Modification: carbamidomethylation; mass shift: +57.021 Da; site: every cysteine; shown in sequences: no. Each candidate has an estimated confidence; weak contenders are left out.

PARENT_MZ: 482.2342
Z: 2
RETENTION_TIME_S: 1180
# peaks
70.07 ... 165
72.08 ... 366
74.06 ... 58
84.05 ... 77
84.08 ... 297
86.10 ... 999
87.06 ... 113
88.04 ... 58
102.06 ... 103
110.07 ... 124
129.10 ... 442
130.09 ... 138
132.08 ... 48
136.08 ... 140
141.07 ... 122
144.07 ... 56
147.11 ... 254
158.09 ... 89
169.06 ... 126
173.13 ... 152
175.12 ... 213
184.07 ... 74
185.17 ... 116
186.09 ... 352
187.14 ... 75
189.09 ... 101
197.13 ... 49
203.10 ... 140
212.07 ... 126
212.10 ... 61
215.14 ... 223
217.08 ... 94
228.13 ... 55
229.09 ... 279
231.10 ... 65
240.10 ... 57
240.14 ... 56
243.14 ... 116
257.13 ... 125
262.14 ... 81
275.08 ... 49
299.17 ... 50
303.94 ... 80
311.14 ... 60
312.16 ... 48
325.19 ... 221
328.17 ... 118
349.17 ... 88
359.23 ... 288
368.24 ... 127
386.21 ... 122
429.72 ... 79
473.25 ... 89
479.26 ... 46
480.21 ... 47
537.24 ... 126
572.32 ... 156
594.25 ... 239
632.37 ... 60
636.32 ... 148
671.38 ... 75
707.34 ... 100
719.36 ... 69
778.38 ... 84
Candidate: ANAINMSDK (prob. 0.90)
Modified residues: none; Formula: C38H66N12O15S; Bonds covered: 7 of 8; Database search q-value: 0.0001; Source protein: Nebulin (Neb, A0A571BF58); Protein positions: 2013-2021; Stretches of unproven order: A1-N2
Peak identities: 84.08 (imm. K-NH3); 86.10 (imm. L/I); 87.06 (imm. N); 88.04 (imm. D); 129.10 (y_1-H2O+); 130.09 (y_1-NH3+); 147.11 (y_1+); 158.09 (a_2+); 169.06 (b_2-NH3+); 186.09 (b_2+); 240.10 (b_3-NH3+); 257.13 (b_3+); 262.14 (y_2+); 299.17 (NAI internal); 349.17 (y_3+); 480.21 (y_4+); 594.25 (y_5+); 707.34 (y_6+); 778.38 (y_7+)

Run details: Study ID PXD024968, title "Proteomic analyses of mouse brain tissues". Organism(s): Mus musculus. Enzyme: trypsin. Note that the data were acquired on Q Exactive HF with HCD fragmentation.